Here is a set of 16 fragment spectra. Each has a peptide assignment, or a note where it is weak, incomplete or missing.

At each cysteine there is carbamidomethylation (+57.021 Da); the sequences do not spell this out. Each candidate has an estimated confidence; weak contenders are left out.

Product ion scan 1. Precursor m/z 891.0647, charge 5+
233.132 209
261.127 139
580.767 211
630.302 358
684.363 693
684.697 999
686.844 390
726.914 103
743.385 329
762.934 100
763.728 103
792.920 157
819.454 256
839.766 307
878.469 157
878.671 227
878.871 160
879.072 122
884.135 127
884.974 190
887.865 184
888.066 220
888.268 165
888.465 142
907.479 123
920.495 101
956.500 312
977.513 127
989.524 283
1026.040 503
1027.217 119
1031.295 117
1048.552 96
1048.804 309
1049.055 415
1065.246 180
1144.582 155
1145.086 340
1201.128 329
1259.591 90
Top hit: M[+15.9949]LAEDELRDAVLLVFANKQDLPNAMNAAEITDKLGLHSLR (confidence 90%)
Formula: C193H320N54O62S2; Calculated monoisotopic mass: 4450.2989 Da; Precursor error: -2.6 ppm; Neutral mass: 4450.287 Da
Peak assignments:
233.132 → a2
261.127 → b2
580.767 → b10^2+
630.302 → b11^2+
684.363 → y19^3+
684.697 → y19^3+ 13C
686.844 → b12^2+
726.914 → y13^2+
743.385 → b13^2+
792.920 → b14^2+
819.454 → y15^2+
884.974 → y16^2+
907.479 → y25^3+
920.495 → y17^2+
956.500 → y26^3+
977.513 → y18^2+
989.524 → y27^3+
1026.040 → y19^2+
1027.217 → y28^3+
1144.582 → b20^2+
1145.086 → b20^2+ 13C
1201.128 → b21^2+
1259.591 → b11

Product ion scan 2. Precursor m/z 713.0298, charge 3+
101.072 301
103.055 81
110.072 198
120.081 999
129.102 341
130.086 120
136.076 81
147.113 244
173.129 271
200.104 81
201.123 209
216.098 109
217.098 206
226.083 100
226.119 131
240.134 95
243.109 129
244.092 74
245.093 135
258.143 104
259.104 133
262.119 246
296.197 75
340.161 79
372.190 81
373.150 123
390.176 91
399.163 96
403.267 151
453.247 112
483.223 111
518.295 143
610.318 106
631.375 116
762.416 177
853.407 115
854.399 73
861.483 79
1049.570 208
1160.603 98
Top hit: FNQAQSGNIQSTVMLDKQK (confidence 99%)
Formula: C90H149N27O31S; Calculated monoisotopic mass: 2136.0634 Da; Precursor error: +2.0 ppm; Taxon: Homo sapiens; Neutral mass: 2136.068 Da
Peak assignments:
101.072 → imm. Q
120.081 → imm. F
129.102 → y1-H2O
130.086 → y1-NH3
147.113 → y1
173.129 → internal TV-CO
200.104 → internal QA
201.123 → internal TV
216.098 → internal QS
243.109 → internal NQ
245.093 → b2-NH3
258.143 → y2-NH3
259.104 → internal SGN
262.119 → b2
372.190 → internal DKQ
373.150 → b3-NH3
390.176 → b3
403.267 → y3
518.295 → y4
631.375 → y5
762.416 → y6
861.483 → y7
1049.570 → y9
1160.603 → y10-NH3

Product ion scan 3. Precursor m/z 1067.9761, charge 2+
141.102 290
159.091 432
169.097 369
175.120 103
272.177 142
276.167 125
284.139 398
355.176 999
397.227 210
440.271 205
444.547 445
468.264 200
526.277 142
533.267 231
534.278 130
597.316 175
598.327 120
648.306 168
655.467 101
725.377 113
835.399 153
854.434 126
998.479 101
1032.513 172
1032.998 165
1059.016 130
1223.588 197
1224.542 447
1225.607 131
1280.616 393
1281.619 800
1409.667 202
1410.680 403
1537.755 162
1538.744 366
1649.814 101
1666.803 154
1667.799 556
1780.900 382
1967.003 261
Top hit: APWIEQEGPEYWDQETR as its M+1 isotope (confidence 85%) / another sequence or form (confidence 15%)
Formula: C96H132N24O32; Calculated monoisotopic mass: 2132.9439 Da; Taxon: Homo sapiens; Neutral mass: 2133.938 Da (M+1 peak)
Peak assignments:
141.102 → a2
159.091 → imm. W
169.097 → b2
175.120 → y1
276.167 → y2
355.176 → b3
397.227 → internal PWI
468.264 → b4
533.267 → y4
648.306 → y5

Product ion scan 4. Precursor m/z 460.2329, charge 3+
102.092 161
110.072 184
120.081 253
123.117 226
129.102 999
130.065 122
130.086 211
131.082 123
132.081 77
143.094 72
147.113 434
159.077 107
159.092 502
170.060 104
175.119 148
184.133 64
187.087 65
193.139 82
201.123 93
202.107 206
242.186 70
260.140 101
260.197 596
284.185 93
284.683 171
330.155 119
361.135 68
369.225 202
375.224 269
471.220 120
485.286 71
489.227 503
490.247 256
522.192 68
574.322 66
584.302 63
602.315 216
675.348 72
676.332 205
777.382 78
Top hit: KSASDLTWDN[+0.9840]LK (confidence 99%)
Formula: C60H95N15O22; Calculated monoisotopic mass: 1377.6776 Da; Precursor error: -0.5 ppm; Taxon: Homo sapiens; Neutral mass: 1377.677 Da
Peak assignments:
129.102 → y1-H2O
130.086 → y1-NH3
131.082 → internal SA-CO
147.113 → y1
159.077 → internal SA
159.092 → imm. W
242.186 → y2-H2O
260.197 → y2
330.155 → y5-NH3^2+
361.135 → internal SASD
375.224 → y3
471.220 → b5-H2O
489.227 → b5
490.247 → y4
574.322 → a6
584.302 → b6-H2O
602.315 → b6
676.332 → y5
777.382 → y6

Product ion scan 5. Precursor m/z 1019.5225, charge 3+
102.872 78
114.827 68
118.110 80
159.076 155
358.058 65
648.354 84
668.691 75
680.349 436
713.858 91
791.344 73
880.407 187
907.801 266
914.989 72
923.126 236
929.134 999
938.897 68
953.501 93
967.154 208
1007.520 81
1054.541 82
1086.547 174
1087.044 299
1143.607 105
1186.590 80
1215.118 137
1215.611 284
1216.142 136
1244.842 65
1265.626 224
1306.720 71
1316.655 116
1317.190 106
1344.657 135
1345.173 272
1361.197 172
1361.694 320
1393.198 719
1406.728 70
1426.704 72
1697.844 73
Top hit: SALPGTTGSLGTWRPSQPPTLAPTTM[+15.9949]ATSR (confidence 90%)
Formula: C131H214N38O44S; Calculated monoisotopic mass: 3055.5397 Da; Precursor error: +2.0 ppm; Taxon: Homo sapiens; Neutral mass: 3055.546 Da
Peak assignments:
159.076 → b2
680.349 → y13^2+
880.407 → y8
929.134 → y27^3+
1007.520 → y18^2+
1054.541 → y20-CH4SO^2+
1086.547 → y20^2+
1087.044 → y20^2+ 13C
1186.590 → y22^2+
1215.118 → y23^2+
1215.611 → y23^2+ 13C
1265.626 → y24^2+
1344.657 → y26^2+
1361.197 → y27-CH4SO^2+
1361.694 → y27-CH4SO^2+ 13C
1393.198 → y27^2+
1697.844 → b17

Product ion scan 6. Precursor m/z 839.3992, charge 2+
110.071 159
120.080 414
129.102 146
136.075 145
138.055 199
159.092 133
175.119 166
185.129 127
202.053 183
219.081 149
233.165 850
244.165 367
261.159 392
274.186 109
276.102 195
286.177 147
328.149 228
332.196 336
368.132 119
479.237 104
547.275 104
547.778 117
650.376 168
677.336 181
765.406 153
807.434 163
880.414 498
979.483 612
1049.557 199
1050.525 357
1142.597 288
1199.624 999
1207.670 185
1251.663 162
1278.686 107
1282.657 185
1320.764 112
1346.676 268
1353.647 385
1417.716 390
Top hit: FIAM[+15.9949]GYVDDTQFVR (confidence 99%)
Formula: C76H112N18O23S; Calculated monoisotopic mass: 1676.7868 Da; Precursor error: -1.8 ppm; Taxon: Homo sapiens; Neutral mass: 1676.784 Da
Peak assignments:
120.080 → imm. F
136.075 → imm. Y
175.119 → y1
233.165 → a2
261.159 → b2
274.186 → y2
276.102 → internal AM[+15.9949]G
332.196 → b3
880.414 → y7
979.483 → y8
1353.647 → y12-CH4SO

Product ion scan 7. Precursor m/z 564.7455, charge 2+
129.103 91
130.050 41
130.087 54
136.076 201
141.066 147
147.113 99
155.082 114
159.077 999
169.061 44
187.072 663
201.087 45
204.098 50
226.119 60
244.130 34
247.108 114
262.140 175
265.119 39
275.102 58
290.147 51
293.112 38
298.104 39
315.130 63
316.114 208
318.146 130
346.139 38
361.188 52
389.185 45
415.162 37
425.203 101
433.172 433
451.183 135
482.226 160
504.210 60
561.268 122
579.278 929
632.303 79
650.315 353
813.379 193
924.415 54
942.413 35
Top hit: DAQ[+0.9840]YAPGYDK (confidence 99%)
Formula: C50H69N11O19; Calculated monoisotopic mass: 1127.4771 Da; Precursor error: -0.6 ppm; Taxon: Homo sapiens; Neutral mass: 1127.476 Da
Peak assignments:
129.103 → y1-H2O
130.087 → y1-NH3
136.076 → imm. Y
147.113 → y1
155.082 → internal PG
159.077 → a2
169.061 → b2-H2O
187.072 → b2
201.087 → internal AQ[+0.9840]
226.119 → internal APG
244.130 → y2-H2O
262.140 → y2
265.119 → internal Q[+0.9840]Y-CO
293.112 → internal Q[+0.9840]Y
298.104 → b3-H2O
316.114 → b3
318.146 → internal PGY
389.185 → internal YAPG
425.203 → y3
433.172 → internal PGYD
482.226 → y4
561.268 → y5-H2O
579.278 → y5
632.303 → y6-H2O
650.315 → y6
813.379 → y7
924.415 → y8-H2O

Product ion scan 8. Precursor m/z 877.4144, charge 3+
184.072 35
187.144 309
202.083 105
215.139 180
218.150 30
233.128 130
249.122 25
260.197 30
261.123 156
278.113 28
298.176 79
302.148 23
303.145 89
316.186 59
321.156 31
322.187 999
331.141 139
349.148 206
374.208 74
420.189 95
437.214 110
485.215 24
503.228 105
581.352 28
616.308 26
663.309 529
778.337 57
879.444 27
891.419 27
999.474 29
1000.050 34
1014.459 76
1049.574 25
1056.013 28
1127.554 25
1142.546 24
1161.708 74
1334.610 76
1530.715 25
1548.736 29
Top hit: GTFSQLSELHCDKLHVDPEN[+0.9840]FR (confidence 90%)
Formula: C114H172N32O38S; Calculated monoisotopic mass: 2629.2231 Da; Precursor error: -0.7 ppm; Taxon: Homo sapiens; Neutral mass: 2629.221 Da
Peak assignments:
249.122 → internal TF
322.187 → y2
420.189 → y3-NH3
437.214 → y3
503.228 → b5-H2O
616.308 → b6-H2O
663.309 → y5
778.337 → y6
1014.459 → y8
1127.554 → y9

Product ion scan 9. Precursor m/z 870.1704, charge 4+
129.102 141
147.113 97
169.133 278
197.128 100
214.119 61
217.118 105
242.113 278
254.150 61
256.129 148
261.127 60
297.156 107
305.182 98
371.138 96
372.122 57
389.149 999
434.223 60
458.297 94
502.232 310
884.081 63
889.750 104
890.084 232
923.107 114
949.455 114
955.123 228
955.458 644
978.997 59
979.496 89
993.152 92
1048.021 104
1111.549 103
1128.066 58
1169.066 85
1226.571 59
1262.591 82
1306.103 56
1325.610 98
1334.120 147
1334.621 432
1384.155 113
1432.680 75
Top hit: [+43.0058]-N[+0.9840]VMLLPVGSADDGAHSQNEKLNRYNYIEGTK (confidence 90%)
Formula: C148H233N43O52S; Calculated monoisotopic mass: 3476.6630 Da; Precursor error: -3.0 ppm; Taxon: Homo sapiens; Neutral mass: 3476.652 Da
Peak assignments:
129.102 → y1-H2O
147.113 → y1
169.133 → internal PV-CO
197.128 → internal PV
254.150 → internal PVG
305.182 → y3
371.138 → b3-H2O
372.122 → b3-NH3
389.149 → b3
434.223 → y4
502.232 → b4
889.750 → y24^3+
890.084 → y24^3+ 13C
955.123 → y26^3+
955.458 → y26^3+ 13C
978.997 → y16^2+
979.496 → y16^2+ 13C
1111.549 → y19^2+
1169.066 → y20^2+
1226.571 → y21^2+
1325.610 → y24-NH3^2+
1334.120 → y24^2+
1334.621 → y24^2+ 13C

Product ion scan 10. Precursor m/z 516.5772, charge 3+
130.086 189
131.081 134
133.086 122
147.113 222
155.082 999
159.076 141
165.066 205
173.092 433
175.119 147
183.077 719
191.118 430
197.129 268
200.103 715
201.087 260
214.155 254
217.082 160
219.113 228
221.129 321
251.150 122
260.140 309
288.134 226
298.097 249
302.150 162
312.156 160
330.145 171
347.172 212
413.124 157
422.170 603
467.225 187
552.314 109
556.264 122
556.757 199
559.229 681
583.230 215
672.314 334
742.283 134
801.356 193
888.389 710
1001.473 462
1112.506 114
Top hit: [+42.0106]-GTFAQLSELHCDK (confidence 99%)
Formula: C66H102N18O23S; Calculated monoisotopic mass: 1546.7086 Da; Precursor error: +0.8 ppm; Neutral mass: 1546.710 Da
Peak assignments:
130.086 → y1-NH3
147.113 → y1
173.092 → a2
183.077 → b2-H2O
191.118 → internal FA-CO
200.103 → internal AQ
201.087 → b2
217.082 → internal SE
219.113 → internal FA
251.150 → internal LH
298.097 → internal HC
330.145 → b3-H2O
347.172 → internal FAQ
413.124 → internal HCD
422.170 → y3
467.225 → internal SELH
556.264 → y9-H2O^2+
556.757 → y9-NH3^2+
559.229 → y4
672.314 → y5
801.356 → y6
888.389 → y7
1001.473 → y8
1112.506 → y9-NH3

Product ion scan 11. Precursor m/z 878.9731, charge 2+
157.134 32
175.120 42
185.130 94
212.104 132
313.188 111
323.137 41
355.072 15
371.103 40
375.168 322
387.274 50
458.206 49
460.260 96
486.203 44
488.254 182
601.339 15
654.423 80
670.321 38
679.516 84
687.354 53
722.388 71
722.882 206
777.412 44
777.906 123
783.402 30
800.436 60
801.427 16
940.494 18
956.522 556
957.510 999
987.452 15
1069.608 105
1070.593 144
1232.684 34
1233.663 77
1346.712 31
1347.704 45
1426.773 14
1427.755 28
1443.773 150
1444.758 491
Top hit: IAQPNYIPTQQ[+0.9840]DVLR (confidence 50%) / IAQPNYIPTQ[+0.9840]QDVLR (confidence 45%)
Taxon: Homo sapiens; Neutral mass: 1755.932 Da
Peak assignments, assuming the first:
157.134 → a2
175.120 → y1
185.130 → b2
212.104 → internal PN
313.188 → b3
375.168 → internal PNY
387.274 → y3
488.254 → internal PNYI
670.321 → b6-NH3
687.354 → b6
722.882 → y12^2+
777.906 → y13-H2O^2+
783.402 → b7-NH3
800.436 → b7
940.494 → y8-NH3
957.510 → y8
1070.593 → y9
1233.663 → y10
1347.704 → y11
1444.758 → y12

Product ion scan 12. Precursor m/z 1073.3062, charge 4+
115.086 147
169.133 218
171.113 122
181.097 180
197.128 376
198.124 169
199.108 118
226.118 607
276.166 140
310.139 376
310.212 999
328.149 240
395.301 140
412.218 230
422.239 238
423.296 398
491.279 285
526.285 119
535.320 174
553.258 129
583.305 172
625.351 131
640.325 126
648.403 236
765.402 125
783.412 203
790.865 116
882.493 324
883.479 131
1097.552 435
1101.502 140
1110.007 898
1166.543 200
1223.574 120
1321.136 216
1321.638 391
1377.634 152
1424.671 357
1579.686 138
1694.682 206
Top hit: KEPEVTVVSQPTEPQPVLIPSININSDSGEN[+0.9840]KEEIGSLSK (confidence 35%) / KEPEVTVVSQPTEPQPVLIPSININSDSGENKEEIGSLSK as its M+1 isotope (confidence 10%) / KEPEVTVVSQPTEPQPVLIPSIN[+0.9840]INSDSGENKEEIGSLSK (confidence 5%) / another sequence or form (confidence 50%)
Neutral mass: 4289.196 Da
Peak assignments, assuming the first:
491.279 → y5
583.305 → b5
765.402 → b7-H2O
783.412 → b7
790.865 → y15^2+
882.493 → b8
1101.502 → y21-NH3^2+

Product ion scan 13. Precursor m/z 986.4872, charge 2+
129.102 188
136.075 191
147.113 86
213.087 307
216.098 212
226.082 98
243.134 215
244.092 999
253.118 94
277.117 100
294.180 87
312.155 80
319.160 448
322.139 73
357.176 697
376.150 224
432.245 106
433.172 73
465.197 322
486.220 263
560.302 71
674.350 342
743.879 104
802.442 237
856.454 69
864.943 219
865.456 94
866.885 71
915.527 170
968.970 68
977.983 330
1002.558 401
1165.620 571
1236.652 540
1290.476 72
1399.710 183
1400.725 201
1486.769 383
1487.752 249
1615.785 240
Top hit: NELESYAYSLKNQIGDK (confidence 99%)
Formula: C86H134N22O31; Calculated monoisotopic mass: 1970.9585 Da; Precursor error: +0.7 ppm; Taxon: Homo sapiens; Neutral mass: 1970.960 Da
Peak assignments:
129.102 → y1-H2O
136.075 → imm. Y
147.113 → y1
216.098 → a2
226.082 → b2-H2O
243.134 → internal EL
244.092 → b2
319.160 → y3
322.139 → internal SYA
357.176 → b3
432.245 → y4
486.220 → b4
560.302 → y5
674.350 → y6
743.879 → y13^2+
802.442 → y7
864.943 → y15^2+
915.527 → y8
977.983 → prec-NH3^2+
1002.558 → y9
1165.620 → y10
1236.652 → y11
1399.710 → y12
1400.725 → y12 13C
1486.769 → y13
1615.785 → y14

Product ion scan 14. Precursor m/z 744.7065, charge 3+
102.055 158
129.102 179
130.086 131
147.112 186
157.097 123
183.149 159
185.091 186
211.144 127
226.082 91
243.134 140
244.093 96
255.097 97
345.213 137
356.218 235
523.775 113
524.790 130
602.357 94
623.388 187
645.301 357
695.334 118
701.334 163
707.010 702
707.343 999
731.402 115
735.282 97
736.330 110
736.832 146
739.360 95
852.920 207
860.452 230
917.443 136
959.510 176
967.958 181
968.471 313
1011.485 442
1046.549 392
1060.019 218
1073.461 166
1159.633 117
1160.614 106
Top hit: IPSTENSSQEISVEERTPTK (confidence 99%)
Formula: C92H154N26O38; Calculated monoisotopic mass: 2231.0917 Da; Precursor error: +2.7 ppm; Taxon: Homo sapiens; Neutral mass: 2231.098 Da
Peak assignments:
102.055 → imm. E
129.102 → y1-H2O
130.086 → y1-NH3
147.112 → y1
157.097 → internal PS-CO
183.149 → a2
185.091 → internal PS
211.144 → b2
226.082 → internal EN-H2O
243.134 → internal EI
244.093 → internal EN
345.213 → y3
523.775 → y9^2+
602.357 → y5
707.010 → y19^3+
707.343 → y19^3+ 13C
731.402 → y6
852.920 → y15^2+
860.452 → y7
917.443 → y16^2+
959.510 → y8
967.958 → y17^2+
1011.485 → y18^2+
1046.549 → y9
1060.019 → y19^2+
1073.461 → b10
1159.633 → y10

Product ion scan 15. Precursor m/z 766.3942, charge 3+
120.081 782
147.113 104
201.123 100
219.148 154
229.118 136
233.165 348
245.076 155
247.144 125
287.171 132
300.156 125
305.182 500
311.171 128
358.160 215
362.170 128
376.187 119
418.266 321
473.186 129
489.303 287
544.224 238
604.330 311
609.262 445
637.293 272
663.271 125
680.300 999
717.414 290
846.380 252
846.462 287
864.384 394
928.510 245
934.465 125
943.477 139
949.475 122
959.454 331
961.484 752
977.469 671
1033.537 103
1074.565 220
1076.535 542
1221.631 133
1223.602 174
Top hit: [+43.0058]-VAEEHAPSIVFIDEIDAIGTK (confidence 99%)
Formula: C102H161N25O35; Calculated monoisotopic mass: 2296.1587 Da; Precursor error: +0.9 ppm; Taxon: Homo sapiens; Neutral mass: 2296.161 Da
Peak assignments:
120.081 → imm. F
147.113 → y1
201.123 → y4-NH3^2+
219.148 → internal VF-CO
229.118 → internal ID
245.076 → internal DE
247.144 → internal VF
287.171 → y3-H2O
300.156 → internal IDA
305.182 → y3
358.160 → internal IDE
376.187 → internal FID
418.266 → y4
473.186 → internal DEID
489.303 → y5
604.330 → y6
609.262 → b5
680.300 → b6
717.414 → y7
846.380 → b8-H2O
846.462 → y8
864.384 → b8
943.477 → y9-H2O
949.475 → a9
959.454 → b9-H2O
961.484 → y9
977.469 → b9
1074.565 → y10
1076.535 → b10
1221.631 → y11
1223.602 → b11

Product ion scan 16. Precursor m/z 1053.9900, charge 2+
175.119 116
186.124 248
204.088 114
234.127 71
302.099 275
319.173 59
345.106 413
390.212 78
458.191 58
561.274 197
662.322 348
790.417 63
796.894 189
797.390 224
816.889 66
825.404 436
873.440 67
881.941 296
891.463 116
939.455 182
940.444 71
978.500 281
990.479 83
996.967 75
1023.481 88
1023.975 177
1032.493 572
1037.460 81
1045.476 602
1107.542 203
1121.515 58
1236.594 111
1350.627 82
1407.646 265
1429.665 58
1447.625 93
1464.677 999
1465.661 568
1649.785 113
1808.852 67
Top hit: [+43.0058]-ADDLGKGGNEESTKTGNAGSR (confidence 99%)
Formula: C81H135N29O37; Calculated monoisotopic mass: 2105.9574 Da; Precursor error: +3.8 ppm; Taxon: Homo sapiens; Neutral mass: 2105.965 Da
Peak assignments:
175.119 → y1
186.124 → internal GK
319.173 → y3
345.106 → b3
390.212 → y4
458.191 → b4
561.274 → y6
662.322 → y7
790.417 → y8
796.894 → y16^2+
797.390 → y16^2+ 13C
816.889 → y17-NH3^2+
825.404 → y17^2+
881.941 → y18^2+
891.463 → y9
939.455 → y19^2+
978.500 → y10
996.967 → y20^2+
1045.476 → prec-NH3^2+
1107.542 → y11
1236.594 → y12
1350.627 → y13
1407.646 → y14
1447.625 → y15-NH3
1464.677 → y15
1649.785 → y17

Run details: The biological material was derived from Homo sapiens. Digested with trypsin. The peptide ions were fragmented by HCD.